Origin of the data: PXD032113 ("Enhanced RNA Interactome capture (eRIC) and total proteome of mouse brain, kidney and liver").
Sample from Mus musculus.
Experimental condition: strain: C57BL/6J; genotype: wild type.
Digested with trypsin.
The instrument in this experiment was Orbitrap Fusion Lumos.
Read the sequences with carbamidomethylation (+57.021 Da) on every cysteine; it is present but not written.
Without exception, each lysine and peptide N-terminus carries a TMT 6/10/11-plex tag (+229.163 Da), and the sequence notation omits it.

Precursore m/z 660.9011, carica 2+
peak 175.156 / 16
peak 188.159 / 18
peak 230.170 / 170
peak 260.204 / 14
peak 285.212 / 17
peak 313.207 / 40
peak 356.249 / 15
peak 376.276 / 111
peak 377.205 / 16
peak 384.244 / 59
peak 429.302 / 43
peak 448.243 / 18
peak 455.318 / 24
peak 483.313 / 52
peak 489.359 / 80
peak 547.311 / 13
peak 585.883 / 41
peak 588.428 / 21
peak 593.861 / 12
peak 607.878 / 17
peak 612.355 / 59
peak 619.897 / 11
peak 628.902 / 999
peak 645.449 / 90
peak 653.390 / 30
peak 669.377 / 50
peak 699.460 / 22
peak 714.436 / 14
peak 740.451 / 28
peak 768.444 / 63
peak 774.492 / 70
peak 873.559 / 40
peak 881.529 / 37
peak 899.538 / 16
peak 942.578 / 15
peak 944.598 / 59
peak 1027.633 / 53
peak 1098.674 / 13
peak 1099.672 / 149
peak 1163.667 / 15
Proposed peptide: M[Oxidation]AVEGVLK, probability 99%
Modified residues: oxidation on M1
Theoretical neutral mass: 1319.7889 Da
Share of listed intensity explained: 76%
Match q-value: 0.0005
Protein match: von Willebrand factor A domain-containing protein 8 (Vwa8, Q8CC88)
Location: 352-359
Protein's organism: Mus musculus
Order not shown by the fragments: none
Fragment matches:
m/z 376.276: y1
m/z 489.359: y2
m/z 588.428: y3
m/z 645.449: y4
m/z 774.492: y5
m/z 873.559: y6
m/z 944.598: y7
m/z 377.205: b1
m/z 448.243: b2
m/z 547.311: b3
m/z 384.244: b2-64
m/z 483.313: b3-64
m/z 612.355: b4-64
m/z 669.377: b5-64
m/z 768.444: b6-64
m/z 881.529: b7-64
m/z 628.902: prec-64^2+
m/z 230.170: whole tag